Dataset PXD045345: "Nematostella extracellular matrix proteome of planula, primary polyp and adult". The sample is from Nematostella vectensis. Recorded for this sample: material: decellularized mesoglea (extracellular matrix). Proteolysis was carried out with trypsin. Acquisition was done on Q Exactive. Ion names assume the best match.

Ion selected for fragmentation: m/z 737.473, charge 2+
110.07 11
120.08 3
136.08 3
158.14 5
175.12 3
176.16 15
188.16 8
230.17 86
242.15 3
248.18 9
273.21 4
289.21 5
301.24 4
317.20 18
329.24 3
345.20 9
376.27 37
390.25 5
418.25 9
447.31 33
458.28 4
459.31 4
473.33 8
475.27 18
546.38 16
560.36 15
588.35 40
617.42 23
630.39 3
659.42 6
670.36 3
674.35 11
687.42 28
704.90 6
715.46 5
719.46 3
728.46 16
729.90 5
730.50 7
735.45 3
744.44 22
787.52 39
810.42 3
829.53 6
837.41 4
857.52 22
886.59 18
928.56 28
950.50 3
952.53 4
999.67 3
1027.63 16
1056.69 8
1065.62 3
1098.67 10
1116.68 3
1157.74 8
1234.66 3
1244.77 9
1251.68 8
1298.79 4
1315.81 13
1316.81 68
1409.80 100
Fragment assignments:
ion	m/z
intact tag	230.17
internal GLA	242.15
a1	289.21
b1	317.20
y1	376.27
a2	390.25
b2	418.25
y2	447.31
b3	475.27
y3	546.38
a4	560.36
b4	588.35
y4	617.42
a5	659.42
b5	687.42
parent-H2O²⁺	728.46
y5	730.50
b6	744.44
y6	787.52
a7	829.53
b7	857.52
y7	886.59
b8	928.56
y8	999.67
b9	1027.63
y9	1056.69
b10	1098.67
y10	1157.74
Peptide call: [TMT6plex]-STGLVGLAVAK[TMT6plex]
P(correct): 99%
Modifications: a TMT 6/10/11-plex tag on the N-terminus and a TMT 6/10/11-plex tag on K11; Monoisotopic mass: 1472.9332 Da; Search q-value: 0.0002; Protein: NADH dehydrogenase [ubiquinone] 1 alpha subcomplex subunit 5 (NEMVEDRAFT_v1g210064, A7SCA4); Precursor neutral mass: 1472.931 Da; Stretches of unproven order: none